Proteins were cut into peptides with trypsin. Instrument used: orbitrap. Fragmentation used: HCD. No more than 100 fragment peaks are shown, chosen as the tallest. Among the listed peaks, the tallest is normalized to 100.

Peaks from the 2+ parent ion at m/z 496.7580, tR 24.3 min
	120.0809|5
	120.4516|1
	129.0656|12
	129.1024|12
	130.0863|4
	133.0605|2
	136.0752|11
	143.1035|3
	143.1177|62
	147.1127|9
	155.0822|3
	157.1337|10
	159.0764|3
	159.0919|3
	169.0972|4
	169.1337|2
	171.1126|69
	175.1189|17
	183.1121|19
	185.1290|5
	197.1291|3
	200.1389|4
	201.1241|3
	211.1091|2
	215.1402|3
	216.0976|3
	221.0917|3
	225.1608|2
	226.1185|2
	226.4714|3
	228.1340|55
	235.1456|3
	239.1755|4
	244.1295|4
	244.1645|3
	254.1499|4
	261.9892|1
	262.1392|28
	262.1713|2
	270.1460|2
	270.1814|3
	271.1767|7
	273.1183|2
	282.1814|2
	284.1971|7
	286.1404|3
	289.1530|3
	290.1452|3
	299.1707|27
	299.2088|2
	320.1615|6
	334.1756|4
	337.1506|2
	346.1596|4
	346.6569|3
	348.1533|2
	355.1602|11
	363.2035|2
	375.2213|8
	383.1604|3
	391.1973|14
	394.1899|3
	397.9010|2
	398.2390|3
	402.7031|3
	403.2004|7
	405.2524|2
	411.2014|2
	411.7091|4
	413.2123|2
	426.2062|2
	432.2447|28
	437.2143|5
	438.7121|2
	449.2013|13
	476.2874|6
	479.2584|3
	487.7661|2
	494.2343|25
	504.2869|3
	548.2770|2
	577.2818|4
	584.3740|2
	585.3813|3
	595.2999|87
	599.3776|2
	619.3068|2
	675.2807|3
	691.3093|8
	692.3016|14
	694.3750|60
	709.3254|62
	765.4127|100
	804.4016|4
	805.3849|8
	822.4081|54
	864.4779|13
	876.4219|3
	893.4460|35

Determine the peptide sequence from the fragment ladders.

Precursor record: m/z 496.7580 | charge 2+ | neutral mass 991.501 Da.

y ions: C-terminus first, starting mass water plus a proton (19.018):
y1 175.1189: +156.1011 = R
y2 290.1452: +115.0263 = D
y3 437.2143: +147.0691 = F
y4 494.2343: +57.0200 = G
y6 709.3254: +215.0911 = perhaps N + T, or Q + S (order unknown)
y7 822.4081: +113.0827 = L/I
y8 893.4460: +71.0379 = A
MH+ minus the last y ion: 99.06 = V

b-ion ladder, read starting at the N-terminus, from a single proton (1.007):
b2 171.1126: +170.1053 = perhaps A + V, or G + L/I (order unknown)
b3 284.1971: +113.0845 = L/I
b4 398.2390: +114.0419 = N

Between the cleavages of b 398.2390 and y 494.2343, by the precursor mass: 101.04 = T

The peptide in the match is VALNTGFDR, at 991.509 Da by calculation. The steps do not tell L from I, so the letters chosen there are not shown by the ladders.

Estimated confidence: 90%
Peak assignments:
175.1189  y_1+
290.1452  y_2+
437.2143  y_3+
494.2343  y_4+
709.3254  y_6+
822.4081  y_7+
411.7091  y_7++
893.4460  y_8+
171.1126  b_2+
284.1971  b_3+
398.2390  b_4+
273.1183  y_2-NH3+
691.3093  y_6-H2O+
692.3016  y_6-NH3+
346.1596  y_6-H2O++
346.6569  y_6-NH3++
804.4016  y_7-H2O+
805.3849  y_7-NH3+
402.7031  y_7-H2O++
876.4219  y_8-NH3+
438.7121  y_8-NH3++
143.1177  a_2+
120.0809  immonium F
Probable second peptide in the scan: GAVAVYGIDK (2+), giving b_2+ 129.0656, y_1+ 147.1127, b_3+ 228.1340, y_2+ 262.1392, b_4+ 299.1707, y_3+ 375.2213, y_4+ 432.2447, y_6+ 694.3750, y_7+ 765.4127, y_8+ 864.4779